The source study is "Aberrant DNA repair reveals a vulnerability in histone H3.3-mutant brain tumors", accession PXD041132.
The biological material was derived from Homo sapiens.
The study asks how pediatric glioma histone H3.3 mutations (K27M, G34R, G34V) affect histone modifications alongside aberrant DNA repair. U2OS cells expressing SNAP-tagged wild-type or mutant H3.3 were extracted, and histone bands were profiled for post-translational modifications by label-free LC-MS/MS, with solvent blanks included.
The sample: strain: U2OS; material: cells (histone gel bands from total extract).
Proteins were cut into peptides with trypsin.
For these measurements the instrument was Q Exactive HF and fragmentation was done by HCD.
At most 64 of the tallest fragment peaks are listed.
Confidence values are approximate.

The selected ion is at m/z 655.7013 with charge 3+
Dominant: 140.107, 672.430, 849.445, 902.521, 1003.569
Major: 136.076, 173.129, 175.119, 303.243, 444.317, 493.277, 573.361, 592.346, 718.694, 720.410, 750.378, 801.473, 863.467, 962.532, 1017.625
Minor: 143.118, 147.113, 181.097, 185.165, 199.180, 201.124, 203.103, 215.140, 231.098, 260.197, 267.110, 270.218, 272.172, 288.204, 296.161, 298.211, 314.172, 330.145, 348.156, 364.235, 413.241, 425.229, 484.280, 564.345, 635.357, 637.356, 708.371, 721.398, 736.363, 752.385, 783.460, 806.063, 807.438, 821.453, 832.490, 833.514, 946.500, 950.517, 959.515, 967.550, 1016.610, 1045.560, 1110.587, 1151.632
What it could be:
* LLHEVQELTTEVEK(prop)IK (confidence 0.90)
Formula: C88H149N21O29
Monoisotopic mass: 1964.0830 Da
Explained intensity: 53%
Cleavages seen: 13 of 15
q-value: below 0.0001
Source protein: Dynactin subunit 2 (DCTN2, Q13561)
Protein positions: 106-121
Measured neutral mass: 1964.082 Da
Residues the ladder does not order: L1-H3
Fragment annotation: {"147.113": "y1", "260.197": "y2", "444.317": "y3", "573.361": "y4", "672.430": "y5", "801.473": "y6", "902.521": "y7", "1003.569": "y8", "364.235": "b3", "493.277": "b4", "592.346": "b5", "720.410": "b6", "849.445": "b7", "425.229": "b7++", "962.532": "b8", "783.460": "y6-H2O", "1045.560": "b9-H2O", "752.385": "b13-H2O++", "199.180": "a2", "821.453": "a7", "203.103": "internal TT", "215.140": "internal LT", "231.098": "internal TE", "267.110": "internal HE", "270.218": "internal K(prop)I-CO", "296.161": "internal EK(prop)-H2O", "298.211": "internal K(prop)I", "314.172": "internal EK(prop)", "413.241": "internal VEK(prop)"}